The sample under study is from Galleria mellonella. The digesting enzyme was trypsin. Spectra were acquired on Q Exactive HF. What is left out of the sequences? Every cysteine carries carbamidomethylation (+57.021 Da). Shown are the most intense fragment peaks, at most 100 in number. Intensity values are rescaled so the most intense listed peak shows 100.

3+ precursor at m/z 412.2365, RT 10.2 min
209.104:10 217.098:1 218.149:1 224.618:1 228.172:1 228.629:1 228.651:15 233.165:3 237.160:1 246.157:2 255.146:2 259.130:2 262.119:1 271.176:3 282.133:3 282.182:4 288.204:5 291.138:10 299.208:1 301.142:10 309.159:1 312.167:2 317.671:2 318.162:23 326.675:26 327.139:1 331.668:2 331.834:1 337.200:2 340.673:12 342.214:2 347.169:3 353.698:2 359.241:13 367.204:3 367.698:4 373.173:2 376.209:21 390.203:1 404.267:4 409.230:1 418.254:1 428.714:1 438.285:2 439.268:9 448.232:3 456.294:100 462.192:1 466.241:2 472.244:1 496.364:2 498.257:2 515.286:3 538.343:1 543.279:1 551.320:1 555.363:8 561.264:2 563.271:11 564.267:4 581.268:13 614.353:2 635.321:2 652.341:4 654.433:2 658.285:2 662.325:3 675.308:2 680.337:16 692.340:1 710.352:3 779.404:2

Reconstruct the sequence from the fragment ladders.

Charge 3+ and m/z 412.2365 put the neutral mass of the precursor at 1233.688 Da.

Stepping through the y ions from the C-terminus, beginning from water plus a proton (19.018):
y2 288.204: +269.186 = a gap that may be L/I + R (this step gives no order)
y3 359.241: +71.037 = A
y4 456.294: +97.053 = P
y5 555.363: +99.069 = V
y6 654.433: +99.070 = V
Whole peptide (MH+) minus the last y ion: 580.26 = a stretch of undetermined residues

b series, N-terminal residue first, counted from a proton (1.007):
b2 209.104: +208.097 = a gap that may be A + H (this step gives no order)
b3 337.200: +128.096 = K
b4 466.241: +129.041 = E
b5 581.268: +115.027 = D
b6 680.337: +99.069 = V
b7 779.404: +99.067 = V

Sequence with mass gaps: [208.097 Da]KEDVVPA[269.186 Da].

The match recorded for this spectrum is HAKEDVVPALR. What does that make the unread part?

The gap of 208.097 is HA, calculated 208.096.
The gap of 269.186 is LR, calculated 269.185.
Its calculated mass is 1233.683 Da, and the precursor gives 1233.688.

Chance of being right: 99%
Fragment ions: {"y(4)": 456.294, "b(6)": 680.337, "y(4)^2": 228.651, "b(5)": 581.268, "y(3)": 359.241, "b(6)^2": 340.673, "b(5)^2": 291.138, "b(2)": 209.104, "y(4)-NH3": 439.268, "y(5)": 555.363, "y(2)": 288.204, "a(6)": 652.341, "PAL internal": 282.182, "y(2)-NH3": 271.176, "b(6)-H2O": 662.325, "b(4)-H2O": 448.232, "b(5)-H2O^2": 282.133, "y(6)": 654.433, "b(6)-H2O^2": 331.668, "b(3)": 337.200, "KED internal": 373.173, "y(3)-NH3": 342.214, "b(4)": 466.241, "b(7)": 779.404, "y(4)-H2O": 438.285, "b(7)^2": 390.203, "KEDV internal": 472.244, "b(4)-H2O^2": 224.618}